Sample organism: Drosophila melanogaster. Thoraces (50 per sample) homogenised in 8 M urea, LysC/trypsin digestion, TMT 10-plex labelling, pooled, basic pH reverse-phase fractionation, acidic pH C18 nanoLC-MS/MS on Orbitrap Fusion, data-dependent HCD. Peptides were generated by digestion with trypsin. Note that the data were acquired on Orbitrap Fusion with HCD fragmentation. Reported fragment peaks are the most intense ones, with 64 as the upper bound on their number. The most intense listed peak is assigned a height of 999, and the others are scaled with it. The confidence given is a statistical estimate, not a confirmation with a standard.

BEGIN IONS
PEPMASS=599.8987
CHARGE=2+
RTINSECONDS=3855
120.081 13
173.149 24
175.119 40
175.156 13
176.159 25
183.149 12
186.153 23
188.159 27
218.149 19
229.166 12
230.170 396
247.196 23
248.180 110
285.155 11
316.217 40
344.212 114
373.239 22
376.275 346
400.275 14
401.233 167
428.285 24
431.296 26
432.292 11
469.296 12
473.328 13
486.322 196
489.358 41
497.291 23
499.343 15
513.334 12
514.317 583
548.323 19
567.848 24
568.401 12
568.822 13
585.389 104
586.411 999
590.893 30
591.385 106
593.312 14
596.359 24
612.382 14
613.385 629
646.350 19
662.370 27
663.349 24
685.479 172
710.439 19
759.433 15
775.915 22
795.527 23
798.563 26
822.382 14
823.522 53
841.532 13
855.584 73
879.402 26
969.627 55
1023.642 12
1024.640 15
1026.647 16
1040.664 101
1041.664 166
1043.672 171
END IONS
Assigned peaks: 376.275 y1+ +K[TMT6plex], 489.358 y2+ +I, 586.411 y3+ +P, 685.479 y4+ +V, 798.563 y5+ +L, 855.584 y6+ +G, 344.212 b1+ +[TMT6plex]-N, 401.233 b2+ +G, 514.317 b3+ +L, 613.385 b4+ +V, 710.439 b5+ +P, 823.522 b6+ +I, 568.401 y3-H2O+, 497.291 b3-NH3+, 596.359 b4-NH3+, 316.217 a1+, 373.239 a2+, 486.322 a3+, 585.389 a4+, 795.527 a6+, 590.893 precursor-H2O++, 591.385 precursor-NH3++, 230.170 tag ion
Sequence: [TMT6plex]-NGLVPIK[TMT6plex]
Estimated confidence: high, 99%
Runners-up: -
PTMs: a TMT 6/10/11-plex tag on the N-terminus and a TMT 6/10/11-plex tag on K7 | Molecular formula: C50[13C]8H101N11[15N]2O13 | Calculated mass: 1197.7851 Da | Backbone bonds with an ion: 6 of 6 | Order not fixed by the main ion series: none